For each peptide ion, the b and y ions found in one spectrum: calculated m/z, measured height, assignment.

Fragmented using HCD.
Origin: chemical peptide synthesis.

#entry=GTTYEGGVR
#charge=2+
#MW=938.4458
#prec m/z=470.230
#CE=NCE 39
159.076; 146 (b2) | 175.119; 506 (y1) | 274.187; 135 (y2) | 331.209; 45 (y3) |
388.230; 873 (y4) | 517.273; 999 (y5) | 680.336; 547 (y6) | 781.384; 277 (y7)

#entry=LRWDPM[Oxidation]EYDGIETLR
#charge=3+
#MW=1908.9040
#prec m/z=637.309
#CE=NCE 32
175.119; 138 (y1) | 270.192; 64 (b2) | 286.153; 50 (b4++) | 288.203; 41 (y2) |
316.192; 10 (y5++) | 334.679; 142 (b5++) | 389.251; 164 (y3) | 408.197; 197 (b6++) |
456.272; 25 (b3) | 472.718; 156 (b7++) | 483.748; 7 (y8++) | 518.293; 464 (y4) |
554.250; 44 (b8++) | 571.299; 999 (b4) | 631.377; 115 (y5) | 640.274; 18 (b10++) |
668.352; 227 (b5) | 670.314; 107 (y11++) | 688.399; 722 (y6) | 803.426; 732 (y7) |
815.387; 234 (b6) | 944.429; 265 (b7) | 966.489; 262 (y8) | 1095.532; 176 (y9) |
1107.493; 12 (b8) | 1222.520; 20 (b9) | 1242.567; 15 (y10) | 1279.541; 56 (b10)

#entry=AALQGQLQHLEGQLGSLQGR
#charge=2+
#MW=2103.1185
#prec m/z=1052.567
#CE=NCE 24
175.119; 54 (y1) | 232.140; 114 (y2) | 256.166; 53 (b3) | 360.199; 106 (y3) |
384.224; 48 (b4) | 473.283; 68 (y4) | 560.315; 53 (y5) | 569.304; 85 (b6) |
617.337; 139 (y6) | 682.388; 89 (b7) | 730.421; 119 (y7) | 768.418; 30 (y14++) |
810.447; 95 (b8) | 858.479; 38 (y8) | 860.958; 138 (y16++) | 915.501; 231 (y9) |
924.987; 131 (y17++) | 947.506; 166 (b9) | 981.529; 133 (y18++) | 1017.048; 25 (y19++) |
1044.543; 999 (y10) | 1060.590; 186 (b10) | 1157.627; 177 (y11) | 1189.632; 199 (b11) |
1246.654; 26 (b12) | 1294.686; 302 (y12) | 1374.712; 67 (b13) | 1422.745; 112 (y13) |
1487.797; 84 (b14) | 1535.829; 104 (y14) | 1720.909; 48 (y16)

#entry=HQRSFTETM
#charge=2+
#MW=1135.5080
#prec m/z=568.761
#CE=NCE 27
150.058; 338 (y1) | 251.106; 361 (y2) | 266.125; 129 (b2) | 379.191; 157 (b6++) |
443.712; 809 (b7++) | 494.236; 999 (b8++) | 757.374; 124 (b6) | 871.398; 591 (y7) |
886.417; 411 (b7) | 987.464; 139 (b8) | 999.456; 489 (y8)

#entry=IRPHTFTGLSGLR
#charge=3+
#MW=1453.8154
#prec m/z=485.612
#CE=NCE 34
175.119; 449 (y1) | 252.656; 281 (b4++) | 270.192; 152 (b2) | 288.203; 66 (y2) |
303.180; 435 (b5++) | 345.224; 142 (y3) | 376.714; 82 (b6++) | 432.257; 645 (y4) |
455.748; 106 (b8++) | 504.304; 499 (b4) | 545.341; 184 (y5) | 602.362; 812 (y6) |
605.352; 140 (b5) | 671.373; 19 (y12++) | 703.410; 999 (y7) | 850.478; 239 (y8) |
910.489; 63 (b8) | 951.526; 95 (y9)

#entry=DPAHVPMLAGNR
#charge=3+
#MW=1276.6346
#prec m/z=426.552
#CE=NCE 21
175.119; 26 (y1) | 209.114; 124 (y4++) | 265.656; 85 (y5++) | 289.162; 25 (y2) |
309.156; 210 (b6++) | 346.183; 434 (y3) | 374.676; 72 (b7++) | 379.703; 91 (y7++) |
417.220; 999 (y4) | 421.183; 41 (b4) | 431.218; 132 (b8++) | 466.737; 60 (b9++) |
520.251; 265 (b5) | 530.305; 351 (y5) | 533.285; 20 (y10++) | 617.304; 70 (b6) |
661.345; 57 (y6) | 748.345; 465 (b7) | 758.398; 16 (y7) | 861.429; 105 (b8)

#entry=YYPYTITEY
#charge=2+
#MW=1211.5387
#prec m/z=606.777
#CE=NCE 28
182.081; 999 (y1) | 311.124; 69 (y2) | 327.134; 131 (b2) | 412.171; 139 (y3) |
424.187; 50 (b3) | 688.298; 85 (b5) | 886.419; 85 (y7)

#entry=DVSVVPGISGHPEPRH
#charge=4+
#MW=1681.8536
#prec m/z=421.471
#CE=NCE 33
137.082; 10 (y3+++) | 156.077; 999 (y1) | 205.119; 15 (y3++) | 215.103; 284 (b2) |
302.135; 202 (b3) | 306.151; 12 (y8+++) | 312.178; 24 (y2) | 318.167; 215 (y5++) |
386.696; 85 (y6++) | 395.204; 411 (y11+++) | 401.203; 141 (b4) | 409.231; 513 (y3) |
415.207; 46 (y7++) | 458.723; 281 (y8++) | 515.265; 121 (y9++) | 523.283; 11 (y15+++) |
524.775; 36 (b11++) | 538.273; 45 (y4) | 543.776; 401 (y10++) | 592.302; 525 (y11++) |
635.326; 672 (y5) | 641.836; 39 (y12++) | 654.346; 46 (b7) | 772.385; 36 (y6) |
829.406; 48 (y7) | 916.438; 83 (y8) | 1086.544; 19 (y10)

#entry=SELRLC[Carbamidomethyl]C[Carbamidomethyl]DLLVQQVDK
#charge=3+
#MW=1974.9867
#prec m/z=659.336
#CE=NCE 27
147.113; 296 (y1) | 217.082; 170 (b2) | 262.140; 87 (y2) | 330.166; 31 (b3) |
358.701; 83 (y6++) | 361.208; 87 (y3) | 415.243; 32 (y7++) | 486.267; 67 (b4) |
489.267; 114 (y4) | 517.723; 336 (b8++) | 574.265; 270 (b9++) | 599.351; 43 (b5) |
609.313; 25 (y10++) | 617.325; 383 (y5) | 630.807; 112 (b10++) | 716.394; 999 (y6) |
759.382; 89 (b6) | 823.921; 32 (y13++) | 829.478; 521 (y7) | 880.463; 169 (y14++) |
919.412; 28 (b7) | 942.562; 96 (y8) | 1034.439; 509 (b8) | 1057.589; 75 (y9) |
1147.523; 428 (b9) | 1217.620; 38 (y10) | 1260.608; 155 (b10) | 1359.676; 59 (b11)

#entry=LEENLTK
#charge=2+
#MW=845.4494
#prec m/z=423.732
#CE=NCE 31
147.113; 124 (y1) | 243.134; 297 (b2) | 248.160; 384 (y2) | 361.245; 149 (y3) |
372.177; 14 (b3) | 475.287; 189 (y4) | 486.219; 69 (b4) | 599.304; 9 (b5) |
604.330; 789 (y5) | 733.373; 999 (y6)

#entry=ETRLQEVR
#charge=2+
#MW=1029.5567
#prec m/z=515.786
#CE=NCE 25
175.119; 145 (y1) | 274.187; 730 (y2) | 387.199; 27 (b3) | 403.230; 23 (y3) |
451.264; 999 (y7++) | 531.289; 34 (y4) | 628.341; 47 (b5) | 644.373; 32 (y5) |
757.384; 649 (b6) | 856.452; 103 (b7)

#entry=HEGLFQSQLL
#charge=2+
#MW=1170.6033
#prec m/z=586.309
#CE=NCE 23
132.102; 92 (y1) | 245.186; 359 (y2) | 267.109; 10 (b2) | 292.645; 7 (b5++) |
356.674; 194 (b6++) | 373.245; 36 (y3) | 400.190; 125 (b7++) | 437.214; 73 (b4) |
460.277; 63 (y4) | 464.220; 293 (b8++) | 520.762; 727 (b9++) | 584.283; 128 (b5) |
588.335; 25 (y5) | 712.341; 335 (b6) | 735.404; 25 (y6) | 799.373; 109 (b7) |
927.432; 999 (b8) | 1040.516; 204 (b9)

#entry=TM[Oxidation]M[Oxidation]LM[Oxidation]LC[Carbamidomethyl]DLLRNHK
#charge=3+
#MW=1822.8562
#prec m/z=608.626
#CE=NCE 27
147.113; 113 (y1) | 249.090; 370 (b2) | 284.172; 22 (y2) | 334.204; 7 (y5++) |
390.746; 68 (y6++) | 396.126; 91 (b3) | 398.215; 17 (y3) | 448.259; 13 (y7++) |
509.210; 38 (b4) | 528.274; 61 (y8++) | 584.816; 123 (y9++) | 656.245; 37 (b5) |
658.334; 253 (y10++) | 667.400; 27 (y5) | 714.876; 337 (y11++) | 788.394; 999 (y12++) |
839.383; 45 (b13++) | 861.912; 77 (y13++) | 895.511; 24 (y7) | 1044.387; 14 (b8) |
1055.542; 14 (y8)